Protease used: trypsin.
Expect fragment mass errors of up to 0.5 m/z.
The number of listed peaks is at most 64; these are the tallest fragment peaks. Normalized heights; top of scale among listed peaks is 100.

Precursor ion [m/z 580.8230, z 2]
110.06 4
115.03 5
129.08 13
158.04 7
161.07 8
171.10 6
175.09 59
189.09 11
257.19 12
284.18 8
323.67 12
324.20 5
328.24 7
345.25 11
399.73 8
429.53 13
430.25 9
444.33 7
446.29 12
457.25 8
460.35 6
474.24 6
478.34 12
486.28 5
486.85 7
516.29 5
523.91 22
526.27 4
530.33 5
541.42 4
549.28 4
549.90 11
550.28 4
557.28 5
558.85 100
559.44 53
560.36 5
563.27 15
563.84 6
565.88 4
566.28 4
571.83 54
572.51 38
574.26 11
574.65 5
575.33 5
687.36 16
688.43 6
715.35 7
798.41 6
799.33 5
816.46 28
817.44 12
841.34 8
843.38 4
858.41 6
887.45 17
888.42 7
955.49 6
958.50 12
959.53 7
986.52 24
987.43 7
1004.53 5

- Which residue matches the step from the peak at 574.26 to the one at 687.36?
  The spacing of 113.10 matches leucine or isoleucine (L/I), whose residue mass is 113.08.

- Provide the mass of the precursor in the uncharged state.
  In daltons, 1159.631, from (m/z − 1.00728) × 2.

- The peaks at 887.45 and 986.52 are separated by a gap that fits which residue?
  Gap 99.07: valine (V), residue mass 99.07.

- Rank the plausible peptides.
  {"TSREIQTAVR": "confident"}

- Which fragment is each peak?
  158.04 -> y1-NH3, 161.07 -> a2, 171.10 -> b2-H2O, 175.09 -> y1, 189.09 -> b2, 257.19 -> y2-NH3, 345.25 -> y3 or b3, 446.29 -> y4, 457.25 -> b4-NH3, 474.24 -> b4, 486.85 -> y8^2, 530.33 -> y9^2, 557.28 -> y5-NH3, 571.83 -> precursor-H2O^2, 574.26 -> y5, 687.36 -> y6, 688.43 -> y6 isotope, 715.35 -> b6, 816.46 -> y7 or b7, 887.45 -> b8, 888.42 -> b8 isotope, 955.49 -> y8-NH3, 958.50 -> a9, 986.52 -> b9, 987.43 -> b9 isotope

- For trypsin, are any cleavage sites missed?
  Yes: after R3 (1 in all).

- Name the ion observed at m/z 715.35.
  The ion at m/z 715.35 is b6, corresponding to the first 6 residues (TSREIQ), charge 1+.

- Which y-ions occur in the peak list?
  y1, y4, y5, y6, y8 and y9.

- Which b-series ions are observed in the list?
  b2, b4, b6, b8 and b9.